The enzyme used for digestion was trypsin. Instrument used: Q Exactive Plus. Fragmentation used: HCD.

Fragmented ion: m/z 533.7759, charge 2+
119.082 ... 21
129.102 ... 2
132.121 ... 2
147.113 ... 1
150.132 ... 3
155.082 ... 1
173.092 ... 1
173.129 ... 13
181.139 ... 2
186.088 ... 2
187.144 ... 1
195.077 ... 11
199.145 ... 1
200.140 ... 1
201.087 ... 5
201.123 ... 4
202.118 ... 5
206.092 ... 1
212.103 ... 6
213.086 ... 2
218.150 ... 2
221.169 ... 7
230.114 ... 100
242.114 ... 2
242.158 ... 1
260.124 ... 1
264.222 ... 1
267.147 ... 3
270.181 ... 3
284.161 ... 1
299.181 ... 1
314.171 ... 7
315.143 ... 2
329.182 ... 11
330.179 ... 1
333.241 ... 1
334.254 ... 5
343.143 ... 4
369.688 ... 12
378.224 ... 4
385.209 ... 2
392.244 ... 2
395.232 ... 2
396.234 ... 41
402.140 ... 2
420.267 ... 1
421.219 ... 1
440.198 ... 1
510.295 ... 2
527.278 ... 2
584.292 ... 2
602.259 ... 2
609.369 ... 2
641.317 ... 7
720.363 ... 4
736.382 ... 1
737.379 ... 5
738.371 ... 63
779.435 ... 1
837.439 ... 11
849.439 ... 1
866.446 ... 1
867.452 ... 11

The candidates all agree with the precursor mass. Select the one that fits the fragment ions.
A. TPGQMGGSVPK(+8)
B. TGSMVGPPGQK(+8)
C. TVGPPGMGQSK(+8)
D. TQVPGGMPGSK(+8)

Option D.

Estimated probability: 99%
Ions assigned:
155.082 int(PG)
202.118 a2
212.103 b2-H2O
213.086 b2-NH3
230.114 b2
242.114 int(PGS)
242.158 y2
299.181 y3
329.182 b3
343.143 int(PGGM)
369.688 y8²⁺
378.224 y4-H2O
396.234 y4
440.198 int(PGGMP)
527.278 y5
584.292 y6
641.317 y7
720.363 y8-H2O
738.371 y8
837.439 y9